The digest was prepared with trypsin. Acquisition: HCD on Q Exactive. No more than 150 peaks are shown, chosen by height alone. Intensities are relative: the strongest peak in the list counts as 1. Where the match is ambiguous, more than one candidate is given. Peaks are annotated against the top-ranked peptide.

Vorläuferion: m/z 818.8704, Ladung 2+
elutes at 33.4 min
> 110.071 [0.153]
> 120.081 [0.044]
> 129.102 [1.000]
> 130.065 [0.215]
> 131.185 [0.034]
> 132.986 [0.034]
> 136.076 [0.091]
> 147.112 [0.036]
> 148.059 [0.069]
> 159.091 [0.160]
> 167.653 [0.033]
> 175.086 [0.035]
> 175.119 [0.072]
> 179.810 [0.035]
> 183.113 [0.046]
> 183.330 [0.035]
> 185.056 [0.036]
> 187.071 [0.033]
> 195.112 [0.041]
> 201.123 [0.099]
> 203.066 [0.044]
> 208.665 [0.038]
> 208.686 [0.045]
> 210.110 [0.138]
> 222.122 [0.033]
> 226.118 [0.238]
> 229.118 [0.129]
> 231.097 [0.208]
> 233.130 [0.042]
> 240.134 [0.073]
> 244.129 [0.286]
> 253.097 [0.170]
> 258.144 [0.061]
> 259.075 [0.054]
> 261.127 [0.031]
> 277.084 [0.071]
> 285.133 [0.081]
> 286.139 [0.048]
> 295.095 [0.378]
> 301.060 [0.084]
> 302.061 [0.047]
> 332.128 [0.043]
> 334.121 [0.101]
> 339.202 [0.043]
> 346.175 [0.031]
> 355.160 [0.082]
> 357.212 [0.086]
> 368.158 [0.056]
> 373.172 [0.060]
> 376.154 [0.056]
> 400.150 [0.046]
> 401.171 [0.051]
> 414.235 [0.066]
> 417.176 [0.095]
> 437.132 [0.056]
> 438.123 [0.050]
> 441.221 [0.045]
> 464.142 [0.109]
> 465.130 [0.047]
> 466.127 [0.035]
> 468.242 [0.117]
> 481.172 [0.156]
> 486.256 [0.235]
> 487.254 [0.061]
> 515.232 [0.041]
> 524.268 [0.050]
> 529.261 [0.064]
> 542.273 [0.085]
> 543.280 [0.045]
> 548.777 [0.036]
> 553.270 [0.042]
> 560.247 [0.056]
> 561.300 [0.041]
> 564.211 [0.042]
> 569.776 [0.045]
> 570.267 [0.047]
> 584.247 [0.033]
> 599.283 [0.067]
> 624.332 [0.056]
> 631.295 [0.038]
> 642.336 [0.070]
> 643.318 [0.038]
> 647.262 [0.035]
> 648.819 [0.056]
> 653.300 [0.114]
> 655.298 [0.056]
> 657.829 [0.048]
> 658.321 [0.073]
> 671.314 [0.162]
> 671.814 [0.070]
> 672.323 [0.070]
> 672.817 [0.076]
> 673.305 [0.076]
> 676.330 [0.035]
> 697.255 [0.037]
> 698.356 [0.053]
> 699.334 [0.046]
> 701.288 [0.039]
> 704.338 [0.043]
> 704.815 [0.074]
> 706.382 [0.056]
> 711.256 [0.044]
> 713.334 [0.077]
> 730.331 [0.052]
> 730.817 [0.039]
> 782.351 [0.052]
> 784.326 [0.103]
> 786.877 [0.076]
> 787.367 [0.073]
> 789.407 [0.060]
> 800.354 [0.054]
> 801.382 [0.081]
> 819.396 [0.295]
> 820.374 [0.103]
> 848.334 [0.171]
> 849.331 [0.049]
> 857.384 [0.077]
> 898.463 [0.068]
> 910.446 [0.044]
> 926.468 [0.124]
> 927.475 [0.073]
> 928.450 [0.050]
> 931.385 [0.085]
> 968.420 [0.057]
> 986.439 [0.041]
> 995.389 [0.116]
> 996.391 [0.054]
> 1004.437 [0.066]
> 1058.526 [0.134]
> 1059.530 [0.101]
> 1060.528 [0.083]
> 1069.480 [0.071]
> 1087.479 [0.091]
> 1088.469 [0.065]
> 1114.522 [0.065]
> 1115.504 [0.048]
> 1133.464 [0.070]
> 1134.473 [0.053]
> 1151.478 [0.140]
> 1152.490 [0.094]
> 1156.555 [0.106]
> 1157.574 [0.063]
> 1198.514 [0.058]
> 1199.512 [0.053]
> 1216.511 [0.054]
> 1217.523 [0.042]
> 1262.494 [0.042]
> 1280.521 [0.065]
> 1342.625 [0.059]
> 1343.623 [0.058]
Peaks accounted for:
- 295.095: y2
- 486.256: b4
- 231.097: y2-64
- 848.334: y6
- 159.091: W immonium
- 481.172: y3
- 110.071: H immonium
- 1151.478: y9
- 229.118: b2
- 926.468: b8
- 468.242: b4-18
- 995.389: y7
- 1156.555: b10
- 784.326: y6-64
- 201.123: a2
- 417.176: y3-64
- 1152.490: y9+i
- 1087.479: y9-64
- 357.212: b3
- 931.385: y7-64
- 355.160: int(DKE-18)
- 704.815: y11^2
- 927.475: b8+i
- 277.084: y2-18
- 1133.464: y9-18
- 642.336: b6
- 148.059: y1
- 414.235: int(KEGV)
- 1280.521: y10
- 373.172: int(DKE)
- 789.407: b7
- 1342.625: b11
- 1343.623: b11+i
- 624.332: b6-18
- 996.391: y7+i
- 1134.473: y9-18+i
- 849.331: y6+i
- 286.139: int(EGV)
- 570.267: b10-17^2
- 569.776: b10-18^2
- 441.221: int(GVFH)
- 711.256: y5
- 120.081: F immonium
- 339.202: b3-18
- 1262.494: y10-18
- 564.211: int(TEWM(+15.99))
- 647.262: y5-64
ID: IDKEGVFHTEWM(+15.99)E
Match confidence: high, 99%
Alternatives: -
Modifications: oxidation on M12
Molecular formula: C73H105N17O24S
Calculated mass: 1635.7239 Da
Precursor mass error: +1.4 ppm
Share of listed intensity explained: 36%
Cleavages seen: 9 of 12
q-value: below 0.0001
Stretches of unproven order: I1-D2, G5-V6, T9-E10